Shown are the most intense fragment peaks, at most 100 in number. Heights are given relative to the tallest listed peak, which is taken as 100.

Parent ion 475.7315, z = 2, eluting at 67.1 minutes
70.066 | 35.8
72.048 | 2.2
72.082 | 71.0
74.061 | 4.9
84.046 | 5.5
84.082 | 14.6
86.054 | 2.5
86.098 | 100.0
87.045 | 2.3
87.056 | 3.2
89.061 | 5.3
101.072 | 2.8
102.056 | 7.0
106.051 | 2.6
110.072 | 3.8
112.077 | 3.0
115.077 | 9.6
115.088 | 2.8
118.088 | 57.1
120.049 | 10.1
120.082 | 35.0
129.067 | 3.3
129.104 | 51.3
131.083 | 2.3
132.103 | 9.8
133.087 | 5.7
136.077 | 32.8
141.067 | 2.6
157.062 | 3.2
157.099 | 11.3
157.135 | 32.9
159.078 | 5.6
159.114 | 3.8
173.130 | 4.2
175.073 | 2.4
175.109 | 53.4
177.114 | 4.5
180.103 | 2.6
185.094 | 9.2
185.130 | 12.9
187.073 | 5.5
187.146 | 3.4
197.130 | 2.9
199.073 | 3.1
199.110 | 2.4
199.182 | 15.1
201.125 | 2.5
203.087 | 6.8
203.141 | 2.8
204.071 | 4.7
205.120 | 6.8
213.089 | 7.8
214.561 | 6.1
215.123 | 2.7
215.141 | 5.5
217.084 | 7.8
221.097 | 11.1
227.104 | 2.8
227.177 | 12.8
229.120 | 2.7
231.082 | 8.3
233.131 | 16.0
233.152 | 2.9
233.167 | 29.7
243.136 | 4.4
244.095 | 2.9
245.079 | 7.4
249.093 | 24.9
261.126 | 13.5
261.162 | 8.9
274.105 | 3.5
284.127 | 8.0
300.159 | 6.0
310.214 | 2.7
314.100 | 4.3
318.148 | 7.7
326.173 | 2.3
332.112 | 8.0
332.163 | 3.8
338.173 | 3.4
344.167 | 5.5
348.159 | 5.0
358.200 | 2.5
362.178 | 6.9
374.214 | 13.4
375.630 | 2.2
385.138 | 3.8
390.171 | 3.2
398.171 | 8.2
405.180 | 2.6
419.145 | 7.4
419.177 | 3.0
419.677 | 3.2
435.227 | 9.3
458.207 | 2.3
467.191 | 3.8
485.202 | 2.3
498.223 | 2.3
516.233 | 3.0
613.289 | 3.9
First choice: ALDESPYGV
Confidence: 99%
Share of listed intensity explained: 54%
Backbone bonds with an ion: 6 of 8
Protein's organism: Homo sapiens
Measured neutral mass: 949.448 Da
Order taken from the database: A1-L2, E4-S5
Marked peaks: 70.066 immonium P, 72.082 immonium V, 84.046 immonium E-H2O, 86.098 immonium L/I, 102.056 immonium E, 118.088 y1, 136.077 immonium Y, 157.099 y2-H2O, 157.135 a2, 175.109 y2, 185.094 int(SP), 185.130 b2, 199.073 int(ES-H2O), 201.125 int(LD-CO), 217.084 int(ES), 221.097 int(YG), 229.120 int(LD), 233.131 int(PY-CO), 245.079 int(DE), 261.126 int(PY), 300.159 b3, 314.100 int(DES-H2O), 318.148 int(PYG), 332.112 int(DES), 338.173 y3, 348.159 int(SPY), 405.180 int(SPYG), 435.227 y4, 498.223 b5-H2O, 516.233 b5, 613.289 b6

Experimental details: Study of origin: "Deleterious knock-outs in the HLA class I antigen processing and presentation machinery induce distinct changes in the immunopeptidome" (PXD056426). The sample material stems from Homo sapiens. Sample details: strain: HAP1; material: cultured cells; extract: HLA class I immunopeptides (W6/32 immunoprecipitation). Measurement was carried out with no protease digestion. The instrument in this experiment was Q Exactive HF; ions were fragmented by HCD.